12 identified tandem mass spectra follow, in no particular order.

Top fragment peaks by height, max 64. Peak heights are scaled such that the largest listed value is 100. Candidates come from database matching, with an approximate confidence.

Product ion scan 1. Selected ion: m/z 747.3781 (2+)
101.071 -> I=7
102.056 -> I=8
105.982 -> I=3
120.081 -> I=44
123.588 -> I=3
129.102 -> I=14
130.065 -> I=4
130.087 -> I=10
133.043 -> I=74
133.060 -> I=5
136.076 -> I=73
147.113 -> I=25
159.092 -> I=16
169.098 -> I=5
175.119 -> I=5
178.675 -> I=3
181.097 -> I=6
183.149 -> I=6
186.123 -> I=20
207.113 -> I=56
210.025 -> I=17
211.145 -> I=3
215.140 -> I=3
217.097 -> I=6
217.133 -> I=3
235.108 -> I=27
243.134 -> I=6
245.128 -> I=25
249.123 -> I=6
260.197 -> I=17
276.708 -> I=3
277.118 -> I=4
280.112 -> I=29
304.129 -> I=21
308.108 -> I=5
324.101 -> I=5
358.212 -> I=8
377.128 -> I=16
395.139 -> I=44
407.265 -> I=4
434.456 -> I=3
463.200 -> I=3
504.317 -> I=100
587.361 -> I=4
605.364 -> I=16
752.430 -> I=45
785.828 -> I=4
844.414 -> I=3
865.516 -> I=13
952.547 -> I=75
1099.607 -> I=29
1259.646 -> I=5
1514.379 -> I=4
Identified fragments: 120.081: imm(F) | 129.102: y1-18 | 130.087: y1-17 | 133.043: imm(C(cam)) | 136.076: imm(Y) | 147.113: y1 | 207.113: a2 | 217.097: b2-18 | 217.133: internal PF-28 | 235.108: b2 | 245.128: internal PF | 249.123: internal FT | 260.197: y2 | 280.112: internal C[Carbamidomethyl]F-28 | 308.108: internal C[Carbamidomethyl]F | 324.101: internal YC[Carbamidomethyl] | 358.212: internal PFL | 377.128: b3-18 | 395.139: b3 | 407.265: y3 | 504.317: y4 | 587.361: y5-18 | 605.364: y5 | 752.430: y6 | 865.516: y7 | 952.547: y8 | 1099.607: y9 | 1259.646: y10
Shortlist:
1. AYC[Carbamidomethyl]FSIFTPFLK 99%
Calculated mass: 1492.7425 Da
Bonds covered: 10 of 11
Protein match: Nodulin-like domain-containing protein (Tb03.26J7.120, Q580N5)
Species: Trypanosoma brucei
Observed mass: 1492.742 Da
Order taken from the database: A1-Y2

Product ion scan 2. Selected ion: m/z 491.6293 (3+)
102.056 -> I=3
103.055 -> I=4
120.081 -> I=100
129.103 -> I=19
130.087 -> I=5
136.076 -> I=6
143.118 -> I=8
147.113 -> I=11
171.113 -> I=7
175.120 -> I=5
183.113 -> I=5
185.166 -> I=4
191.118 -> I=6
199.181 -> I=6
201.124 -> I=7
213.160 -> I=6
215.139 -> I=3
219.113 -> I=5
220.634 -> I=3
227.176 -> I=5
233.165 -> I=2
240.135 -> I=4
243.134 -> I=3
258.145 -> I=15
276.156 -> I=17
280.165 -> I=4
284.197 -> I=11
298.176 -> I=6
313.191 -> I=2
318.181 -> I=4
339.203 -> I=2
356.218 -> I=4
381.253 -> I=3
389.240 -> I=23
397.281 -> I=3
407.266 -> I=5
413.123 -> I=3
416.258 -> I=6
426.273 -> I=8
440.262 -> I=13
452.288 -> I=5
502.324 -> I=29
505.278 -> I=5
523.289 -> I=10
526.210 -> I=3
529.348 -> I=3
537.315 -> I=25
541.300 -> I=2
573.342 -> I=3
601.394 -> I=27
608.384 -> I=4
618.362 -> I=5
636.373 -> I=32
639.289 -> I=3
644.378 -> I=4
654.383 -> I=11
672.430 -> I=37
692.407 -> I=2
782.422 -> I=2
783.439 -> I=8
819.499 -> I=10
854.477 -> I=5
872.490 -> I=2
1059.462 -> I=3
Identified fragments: 102.056: a1 | 120.081: imm(F) | 129.103: y1-18 | 130.087: y1-17 | 143.118: internal AV-28 | 147.113: y1 | 171.113: internal AV | 185.166: internal VL-28 | 191.118: internal FA-28 | 199.181: internal LL-28 | 201.124: a2 | 213.160: internal VL | 215.139: internal LE-28 | 219.113: internal FA | 227.176: internal LL | 243.134: internal LE | 258.145: y2-18 | 276.156: y2 | 280.165: internal PSL-18 | 284.197: internal AVL | 298.176: internal PSL | 318.181: internal FAV | 339.203: b3-18 | 356.218: internal LLE | 389.240: y3 | 397.281: internal AVLL | 426.273: internal KPSL | 502.324: y4 | 523.289: b5-18 | 541.300: b5 | 601.394: y5 | 636.373: b6-18 | 654.383: b6 | 672.430: y6 | 783.439: b7-18 | 819.499: y7 | 854.477: b8-18 | 872.490: b8
Shortlist:
1. EVKPSLFAVLLEK 99%
Calculated mass: 1471.8650 Da
Bonds covered: 8 of 12
Observed mass: 1471.866 Da
Order taken from the database: E1-S5

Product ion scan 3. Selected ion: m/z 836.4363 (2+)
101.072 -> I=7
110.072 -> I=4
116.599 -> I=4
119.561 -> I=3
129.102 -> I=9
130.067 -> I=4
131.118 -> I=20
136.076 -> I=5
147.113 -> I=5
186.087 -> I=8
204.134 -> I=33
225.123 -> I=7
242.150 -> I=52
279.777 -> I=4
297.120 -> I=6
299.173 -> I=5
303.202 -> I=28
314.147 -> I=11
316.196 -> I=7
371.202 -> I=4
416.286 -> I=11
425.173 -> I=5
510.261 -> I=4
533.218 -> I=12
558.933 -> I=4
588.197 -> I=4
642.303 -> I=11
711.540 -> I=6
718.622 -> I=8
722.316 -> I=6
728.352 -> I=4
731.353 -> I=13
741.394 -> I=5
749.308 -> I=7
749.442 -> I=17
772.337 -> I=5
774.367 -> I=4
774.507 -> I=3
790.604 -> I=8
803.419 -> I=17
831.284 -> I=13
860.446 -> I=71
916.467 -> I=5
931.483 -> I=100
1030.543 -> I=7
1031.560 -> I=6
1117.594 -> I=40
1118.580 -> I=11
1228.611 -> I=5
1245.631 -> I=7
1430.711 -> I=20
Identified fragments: 101.072: imm(Q) | 129.102: y1-18 | 147.113: y1 | 186.087: internal QG | 204.134: y2 | 225.123: b2-17 | 242.150: b2 | 299.173: b3 | 303.202: y3 | 314.147: internal QGQ | 416.286: y4 | 741.394: b7 | 803.419: y9 | 860.446: y10 | 931.483: y11 | 1030.543: y12 | 1117.594: y13 | 1228.611: y14-17 | 1245.631: y14 | 1430.711: y16
Shortlist:
1. IQGQQSVAGGGGSELVGK 99%
Calculated mass: 1670.8588 Da
Bonds covered: 12 of 17
Protein match: Pumillio RNA binding protein, putative (Tb10.26.0140, Q389G5)
Species: Trypanosoma brucei
Observed mass: 1670.858 Da
Order taken from the database: I1-Q2, G10-E14

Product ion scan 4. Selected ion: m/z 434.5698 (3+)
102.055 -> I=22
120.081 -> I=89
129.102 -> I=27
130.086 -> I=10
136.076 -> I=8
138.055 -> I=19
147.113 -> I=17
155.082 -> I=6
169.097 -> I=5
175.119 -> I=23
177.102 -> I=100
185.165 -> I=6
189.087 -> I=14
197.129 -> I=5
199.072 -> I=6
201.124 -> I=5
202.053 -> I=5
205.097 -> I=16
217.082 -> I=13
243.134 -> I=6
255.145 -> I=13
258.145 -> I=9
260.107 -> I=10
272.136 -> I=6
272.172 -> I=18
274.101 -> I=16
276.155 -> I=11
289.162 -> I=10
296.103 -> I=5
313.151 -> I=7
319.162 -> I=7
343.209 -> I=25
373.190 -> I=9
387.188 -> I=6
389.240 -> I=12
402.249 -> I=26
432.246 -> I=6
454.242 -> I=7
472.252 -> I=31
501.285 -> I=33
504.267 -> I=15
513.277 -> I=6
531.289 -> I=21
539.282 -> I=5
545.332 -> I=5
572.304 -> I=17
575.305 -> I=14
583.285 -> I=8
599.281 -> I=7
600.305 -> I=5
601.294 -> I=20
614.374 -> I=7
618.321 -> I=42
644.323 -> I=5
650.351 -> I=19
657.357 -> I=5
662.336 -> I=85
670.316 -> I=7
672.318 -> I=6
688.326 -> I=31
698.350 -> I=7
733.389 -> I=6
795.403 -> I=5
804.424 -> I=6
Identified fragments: 102.055: imm(E) | 175.119: y1 | 255.145: y2-17 | 272.172: y2 | 343.209: y3 | 373.190: internal LC[Carbamidomethyl]V | 454.242: y4-18 | 472.252: y4 | 501.285: b4 | 583.285: y5-18 | 601.294: y5 | 614.374: b5 | 670.316: y6-18 | 688.326: y6
Shortlist:
1. KLC[Carbamidomethyl]VLSEEAPR 90%
Calculated mass: 1300.6809 Da
Bonds covered: 7 of 10
Observed mass: 1300.688 Da
Order taken from the database: K1-V4

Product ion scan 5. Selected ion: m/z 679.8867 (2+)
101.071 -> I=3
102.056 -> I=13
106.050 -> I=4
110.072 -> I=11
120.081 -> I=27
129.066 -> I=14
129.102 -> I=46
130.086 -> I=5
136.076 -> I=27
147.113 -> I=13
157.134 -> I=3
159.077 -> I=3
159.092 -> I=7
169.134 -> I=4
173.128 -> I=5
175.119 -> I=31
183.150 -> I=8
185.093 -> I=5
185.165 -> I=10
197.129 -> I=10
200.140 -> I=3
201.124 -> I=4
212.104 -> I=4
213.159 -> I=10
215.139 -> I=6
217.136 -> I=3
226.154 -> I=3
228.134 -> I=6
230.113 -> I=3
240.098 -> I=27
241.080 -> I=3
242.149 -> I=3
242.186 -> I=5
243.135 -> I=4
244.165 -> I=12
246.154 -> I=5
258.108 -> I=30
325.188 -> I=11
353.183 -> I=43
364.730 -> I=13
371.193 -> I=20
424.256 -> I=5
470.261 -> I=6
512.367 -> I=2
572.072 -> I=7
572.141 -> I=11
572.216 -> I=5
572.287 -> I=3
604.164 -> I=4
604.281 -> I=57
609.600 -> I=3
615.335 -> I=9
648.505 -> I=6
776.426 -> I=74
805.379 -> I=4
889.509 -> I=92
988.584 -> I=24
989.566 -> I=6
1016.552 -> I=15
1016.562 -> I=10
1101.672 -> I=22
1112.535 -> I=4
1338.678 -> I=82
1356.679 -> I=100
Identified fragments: 101.071: imm(Q) | 102.056: a1 | 175.119: y1 | 230.113: a2 | 240.098: b2-18 | 241.080: b2-17 | 258.108: b2 | 353.183: b3-18 | 371.193: b3 | 470.261: b4 | 776.426: y7 | 889.509: y8 | 988.584: y9 | 1101.672: y10
Shortlist:
1. EQLVLGTTQLTR 90%
Calculated mass: 1357.7565 Da
Bonds covered: 5 of 11
Protein match: PPPDE domain-containing protein (Tb11.01.5070, Q382J0)
Species: Trypanosoma brucei
Observed mass: 1357.759 Da
Order taken from the database: E1-Q2, G6-T11

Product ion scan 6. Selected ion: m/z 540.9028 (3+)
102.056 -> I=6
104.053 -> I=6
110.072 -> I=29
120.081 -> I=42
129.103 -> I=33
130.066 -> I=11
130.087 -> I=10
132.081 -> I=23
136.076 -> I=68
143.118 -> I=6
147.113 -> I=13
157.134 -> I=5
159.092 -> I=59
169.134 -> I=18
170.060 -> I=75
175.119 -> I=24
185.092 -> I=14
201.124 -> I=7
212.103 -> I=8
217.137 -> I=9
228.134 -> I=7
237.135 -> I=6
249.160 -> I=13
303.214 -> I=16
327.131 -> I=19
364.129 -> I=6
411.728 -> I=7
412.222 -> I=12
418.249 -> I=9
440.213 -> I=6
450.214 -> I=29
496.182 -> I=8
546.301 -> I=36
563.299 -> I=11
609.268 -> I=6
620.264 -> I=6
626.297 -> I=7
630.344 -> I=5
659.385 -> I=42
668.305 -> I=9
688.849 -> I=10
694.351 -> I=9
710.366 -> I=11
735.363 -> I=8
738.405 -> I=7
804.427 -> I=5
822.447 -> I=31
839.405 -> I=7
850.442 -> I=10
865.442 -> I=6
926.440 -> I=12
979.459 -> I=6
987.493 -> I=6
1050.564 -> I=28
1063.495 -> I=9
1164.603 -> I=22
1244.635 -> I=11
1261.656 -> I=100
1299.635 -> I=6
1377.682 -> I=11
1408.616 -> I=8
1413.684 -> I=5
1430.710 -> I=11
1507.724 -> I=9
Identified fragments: 102.056: imm(E) | 104.053: imm(M) | 110.072: imm(H) | 120.081: imm(F) | 175.119: y1 | 185.092: a2 | 450.214: y4 | 563.299: y5 | 710.366: y6 | 839.405: y7 | 926.440: y8 | 1063.495: y9 | 1408.616: y12
Shortlist:
1. DPTDEHSEFLSMGR 99%
Calculated mass: 1619.6886 Da
Bonds covered: 8 of 13
Protein match: Small ribosomal subunit protein uS5 (Tb10.61.1960, Q388D3)
Species: Trypanosoma brucei
Observed mass: 1619.687 Da
Order taken from the database: D1-P2, T3-E5, S11-G13

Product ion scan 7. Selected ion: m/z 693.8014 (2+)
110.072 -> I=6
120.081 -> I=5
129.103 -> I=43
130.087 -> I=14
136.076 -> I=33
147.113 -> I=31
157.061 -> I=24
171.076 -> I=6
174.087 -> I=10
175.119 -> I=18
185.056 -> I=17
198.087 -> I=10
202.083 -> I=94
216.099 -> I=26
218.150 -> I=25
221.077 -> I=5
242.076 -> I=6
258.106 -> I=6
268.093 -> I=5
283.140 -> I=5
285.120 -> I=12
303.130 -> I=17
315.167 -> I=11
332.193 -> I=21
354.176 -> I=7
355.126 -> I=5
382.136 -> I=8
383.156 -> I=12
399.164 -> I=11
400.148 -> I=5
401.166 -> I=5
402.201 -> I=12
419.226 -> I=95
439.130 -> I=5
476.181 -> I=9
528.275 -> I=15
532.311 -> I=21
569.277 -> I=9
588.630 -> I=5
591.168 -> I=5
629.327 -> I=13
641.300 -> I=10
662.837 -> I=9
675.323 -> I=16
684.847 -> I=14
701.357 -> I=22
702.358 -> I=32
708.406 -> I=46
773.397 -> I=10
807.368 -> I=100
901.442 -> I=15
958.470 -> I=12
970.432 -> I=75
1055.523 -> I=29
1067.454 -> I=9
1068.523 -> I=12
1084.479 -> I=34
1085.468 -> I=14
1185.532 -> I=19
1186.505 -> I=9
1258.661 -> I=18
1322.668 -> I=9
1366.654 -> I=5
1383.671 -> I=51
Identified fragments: 129.103: y1-18 | 130.087: y1-17 | 136.076: imm(Y) | 147.113: y1 | 174.087: a2 | 185.056: b2-17 | 198.087: internal NT-18 | 202.083: b2 | 216.099: internal NT | 218.150: y2 | 285.120: b3-18 | 303.130: b3 | 315.167: y3-17 | 332.193: y3 | 399.164: b4-18 | 400.148: b4-17 | 402.201: y4-17 | 419.226: y4 | 439.130: internal YDC[Carbamidomethyl] | 476.181: internal DC[Carbamidomethyl]IS | 532.311: y5 | 807.368: y7 | 970.432: y8 | 1067.454: y9-17 | 1084.479: y9 | 1185.532: y10
Shortlist:
1. SNTNYDC[Carbamidomethyl]ISNAK 99%
Calculated mass: 1385.5881 Da
Bonds covered: 9 of 11
Protein match: Serine/threonine-protein phosphatase (Tb05.45E22.710, Q57Z11)
Species: Trypanosoma brucei
Observed mass: 1385.588 Da
Order taken from the database: S1-N2, D6-C7

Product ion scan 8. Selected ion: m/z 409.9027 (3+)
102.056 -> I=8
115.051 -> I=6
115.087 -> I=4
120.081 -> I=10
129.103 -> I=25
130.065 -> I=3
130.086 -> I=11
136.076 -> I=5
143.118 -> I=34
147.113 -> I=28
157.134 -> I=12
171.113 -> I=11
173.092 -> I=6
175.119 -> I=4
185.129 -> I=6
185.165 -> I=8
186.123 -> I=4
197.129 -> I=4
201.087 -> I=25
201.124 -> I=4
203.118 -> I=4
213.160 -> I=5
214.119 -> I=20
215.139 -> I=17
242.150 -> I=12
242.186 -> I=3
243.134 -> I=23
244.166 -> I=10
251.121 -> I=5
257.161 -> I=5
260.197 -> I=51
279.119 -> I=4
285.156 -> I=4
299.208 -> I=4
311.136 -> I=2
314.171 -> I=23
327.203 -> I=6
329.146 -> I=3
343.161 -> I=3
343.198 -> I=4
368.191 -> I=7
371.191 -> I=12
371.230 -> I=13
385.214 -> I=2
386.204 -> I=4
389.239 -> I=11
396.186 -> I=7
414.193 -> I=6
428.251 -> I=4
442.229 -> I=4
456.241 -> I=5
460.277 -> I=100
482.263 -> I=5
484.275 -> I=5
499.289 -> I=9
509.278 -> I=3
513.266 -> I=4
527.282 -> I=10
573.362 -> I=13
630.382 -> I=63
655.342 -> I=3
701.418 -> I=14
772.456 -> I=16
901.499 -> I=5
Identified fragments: 102.056: imm(E) | 115.051: b2 | 129.103: y1-18 | 130.086: y1-17 | 143.118: internal GI-28 | 147.113: y1 | 157.134: internal IA-28 | 171.113: internal GI | 173.092: internal EA-28 | 185.129: internal IA | 185.165: internal VL-28 | 186.123: a3 | 201.087: internal EA | 213.160: internal VL | 214.119: b3 | 215.139: internal LE-28 | 242.150: internal AGI | 242.186: y2-18 | 243.134: internal LE | 260.197: y2 | 299.208: a4 | 314.171: internal LEA | 327.203: b4 | 329.146: internal EAAG | 371.191: internal GIAE | 371.230: y3-18 | 389.239: y3 | 428.251: a5 | 456.241: b5 | 460.277: y4 | 499.289: a6 | 527.282: b6 | 573.362: y5 | 630.382: y6 | 655.342: b8 | 701.418: y7 | 772.456: y8 | 901.499: y9
Shortlist:
1. GGVLEAAGIAEIK 99%
Calculated mass: 1226.6871 Da
Bonds covered: 11 of 12
Protein match: Acetyl-CoA carboxylase, putative (Tb08.10K10.720, Q57YR7)
Species: Trypanosoma brucei
Observed mass: 1226.686 Da
Order taken from the database: none

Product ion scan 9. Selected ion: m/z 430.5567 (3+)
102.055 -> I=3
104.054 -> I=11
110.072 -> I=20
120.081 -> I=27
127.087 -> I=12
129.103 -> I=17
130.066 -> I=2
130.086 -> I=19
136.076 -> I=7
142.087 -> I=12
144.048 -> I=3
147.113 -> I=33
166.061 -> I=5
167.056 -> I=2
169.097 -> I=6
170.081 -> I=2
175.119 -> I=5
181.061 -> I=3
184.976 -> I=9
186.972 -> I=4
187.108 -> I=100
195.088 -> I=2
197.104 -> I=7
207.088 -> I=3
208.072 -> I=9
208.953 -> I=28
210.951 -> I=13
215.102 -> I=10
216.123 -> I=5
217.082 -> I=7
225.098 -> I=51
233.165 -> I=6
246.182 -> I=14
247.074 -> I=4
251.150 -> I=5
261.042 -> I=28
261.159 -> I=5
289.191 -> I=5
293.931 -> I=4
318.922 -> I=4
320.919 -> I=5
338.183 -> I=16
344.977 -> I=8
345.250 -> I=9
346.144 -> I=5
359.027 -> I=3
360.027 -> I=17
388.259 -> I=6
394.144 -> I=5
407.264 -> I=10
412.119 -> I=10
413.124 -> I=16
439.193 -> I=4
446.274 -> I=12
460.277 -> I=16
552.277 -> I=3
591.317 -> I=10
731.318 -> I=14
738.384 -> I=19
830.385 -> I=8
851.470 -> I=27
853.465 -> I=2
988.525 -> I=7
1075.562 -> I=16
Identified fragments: 104.054: imm(M) | 110.072: imm(H) | 120.081: imm(F) | 129.103: y1-18 | 130.086: y1-17 | 147.113: y1 | 187.108: a2 | 197.104: internal SH-28 | 207.088: internal SH-18 | 215.102: b2 | 225.098: internal SH | 233.165: internal LF-28 | 246.182: y2 | 247.074: internal MD | 251.150: internal HL | 261.159: internal LF | 338.183: internal SHL | 345.250: y3 | 346.144: internal MDV | 394.144: internal FMD | 439.193: b4 | 460.277: y4 | 552.277: b5 | 591.317: y5 | 738.384: y6 | 830.385: b7 | 851.470: y7 | 988.525: y8 | 1075.562: y9
Shortlist:
1. DVSHLFMDVVK 99%
Calculated mass: 1288.6486 Da
Bonds covered: 9 of 10
Protein match: AP complex subunit beta (Tb10.6k15.2500, Q38AG0)
Species: Trypanosoma brucei
Observed mass: 1288.648 Da
Order taken from the database: D1-V2

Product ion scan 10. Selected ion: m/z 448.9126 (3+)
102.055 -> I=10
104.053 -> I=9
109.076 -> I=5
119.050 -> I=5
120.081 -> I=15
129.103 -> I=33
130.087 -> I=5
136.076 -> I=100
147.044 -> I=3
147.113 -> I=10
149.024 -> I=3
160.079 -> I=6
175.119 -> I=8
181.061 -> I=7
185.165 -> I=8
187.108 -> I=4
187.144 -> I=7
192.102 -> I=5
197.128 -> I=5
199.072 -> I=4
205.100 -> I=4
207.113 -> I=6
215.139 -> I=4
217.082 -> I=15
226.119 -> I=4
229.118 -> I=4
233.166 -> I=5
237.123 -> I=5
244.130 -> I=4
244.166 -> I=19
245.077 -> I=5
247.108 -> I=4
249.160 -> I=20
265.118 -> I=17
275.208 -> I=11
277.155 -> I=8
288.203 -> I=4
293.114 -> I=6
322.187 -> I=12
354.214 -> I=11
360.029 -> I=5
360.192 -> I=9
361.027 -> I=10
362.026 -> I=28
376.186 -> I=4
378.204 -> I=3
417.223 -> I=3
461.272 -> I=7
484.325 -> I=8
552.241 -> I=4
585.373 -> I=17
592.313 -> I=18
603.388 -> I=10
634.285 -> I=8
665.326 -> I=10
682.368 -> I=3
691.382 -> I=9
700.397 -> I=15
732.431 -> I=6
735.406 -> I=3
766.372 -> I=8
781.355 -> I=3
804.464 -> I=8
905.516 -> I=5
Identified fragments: 104.053: imm(M) | 129.103: y1-18 | 130.087: y1-17 | 136.076: imm(Y) | 147.113: y1 | 187.108: y3-17(2+) | 249.160: a2 | 275.208: y2 | 277.155: b2 | 360.192: internal LYT-18 | 378.204: internal LYT | 461.272: y4 | 592.313: y5 | 691.382: y6 | 735.406: b6-18 | 804.464: y7 | 905.516: y8
Shortlist:
1. YLYTLVMADKK 99%
Calculated mass: 1343.7159 Da
Bonds covered: 8 of 10
Protein match: Large ribosomal subunit protein eL38 (Tb10.70.4155, Q38BR9)
Species: Trypanosoma brucei
Observed mass: 1343.716 Da
Order taken from the database: Y1-L2, A8-D9

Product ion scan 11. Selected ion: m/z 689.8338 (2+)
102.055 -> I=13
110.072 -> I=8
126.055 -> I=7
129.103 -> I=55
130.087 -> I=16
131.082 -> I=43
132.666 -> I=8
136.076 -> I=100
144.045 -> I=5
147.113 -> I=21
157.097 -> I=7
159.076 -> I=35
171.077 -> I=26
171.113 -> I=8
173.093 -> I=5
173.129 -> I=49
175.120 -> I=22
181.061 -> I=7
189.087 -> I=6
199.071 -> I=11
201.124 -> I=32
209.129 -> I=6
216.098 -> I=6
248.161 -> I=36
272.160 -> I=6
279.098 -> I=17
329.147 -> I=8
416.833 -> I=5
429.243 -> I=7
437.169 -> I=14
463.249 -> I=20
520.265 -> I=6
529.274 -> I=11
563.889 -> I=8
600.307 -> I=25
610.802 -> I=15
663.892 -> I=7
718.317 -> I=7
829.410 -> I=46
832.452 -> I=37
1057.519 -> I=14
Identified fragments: 110.072: imm(H) | 129.103: y1-18 | 130.087: y1-17 | 131.082: a2 | 136.076: imm(Y) | 147.113: y1 | 159.076: b2 | 173.093: internal AT | 216.098: internal SGA | 248.161: y2 | 279.098: internal YD | 437.169: b4 | 463.249: y5 | 520.265: y10-18(2+) | 529.274: y10(2+) | 600.307: y6 | 610.802: y11(2+) | 829.410: y8 | 1057.519: y10
Shortlist:
1. SAYDLTQHSGATK 99%
Calculated mass: 1377.6525 Da
Bonds covered: 8 of 12
Protein match: glycine--tRNA ligase (Tb11.01.1400, Q383W5)
Species: Trypanosoma brucei
Observed mass: 1377.653 Da
Order taken from the database: S1-A2, T6-Q7, S9-A11

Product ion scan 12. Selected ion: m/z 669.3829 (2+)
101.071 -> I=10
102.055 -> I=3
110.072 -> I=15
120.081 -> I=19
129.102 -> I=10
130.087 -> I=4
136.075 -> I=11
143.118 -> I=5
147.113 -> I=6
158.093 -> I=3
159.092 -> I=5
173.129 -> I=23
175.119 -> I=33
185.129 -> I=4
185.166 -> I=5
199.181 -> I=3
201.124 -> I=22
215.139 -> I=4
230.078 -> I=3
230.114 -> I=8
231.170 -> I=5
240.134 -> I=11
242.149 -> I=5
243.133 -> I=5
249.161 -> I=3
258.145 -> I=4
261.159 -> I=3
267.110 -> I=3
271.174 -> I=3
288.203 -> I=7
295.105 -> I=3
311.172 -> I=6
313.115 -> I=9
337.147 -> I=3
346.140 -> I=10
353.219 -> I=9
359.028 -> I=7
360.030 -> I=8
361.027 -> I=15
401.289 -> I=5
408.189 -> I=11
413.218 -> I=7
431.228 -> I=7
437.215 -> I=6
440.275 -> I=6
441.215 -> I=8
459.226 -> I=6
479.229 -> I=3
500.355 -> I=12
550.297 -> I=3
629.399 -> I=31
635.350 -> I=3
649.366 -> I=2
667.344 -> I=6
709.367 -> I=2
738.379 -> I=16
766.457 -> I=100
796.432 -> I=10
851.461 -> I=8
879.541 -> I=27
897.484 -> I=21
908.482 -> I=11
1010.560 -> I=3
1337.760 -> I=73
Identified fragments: 101.071: imm(Q) | 102.055: imm(E) | 110.072: imm(H) | 120.081: imm(F) | 158.093: y1-17 | 173.129: internal SL-28 | 175.119: y1 | 201.124: internal SL | 267.110: internal HE | 271.174: y2-17 | 288.203: y2 | 346.140: b3 | 401.289: y3 | 431.228: a4 | 440.275: y7(2+) | 441.215: b4-18 | 459.226: b4 | 500.355: y4 | 629.399: y5 | 709.367: b6 | 766.457: y6 | 879.541: y7 | 1337.760: precursor
Shortlist:
1. [Gln->pyro-Glu]-QFSLLHEVLIR 99%
Calculated mass: 1336.7503 Da
Bonds covered: 8 of 10
Protein match: Calcium channel protein, putative (Tb10.70.4750, Q38BV7)
Species: Trypanosoma brucei
Observed mass: 1336.751 Da
Order taken from the database: Q1-S3

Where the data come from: The sample is from Trypanosoma brucei. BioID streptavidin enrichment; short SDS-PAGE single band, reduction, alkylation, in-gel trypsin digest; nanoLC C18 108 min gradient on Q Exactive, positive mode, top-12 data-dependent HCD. Enzyme: trypsin. Instrument = Q Exactive. These are deconvoluted peaks, so an ion of higher charge, the precursor included, can appear at its 1+ m/z.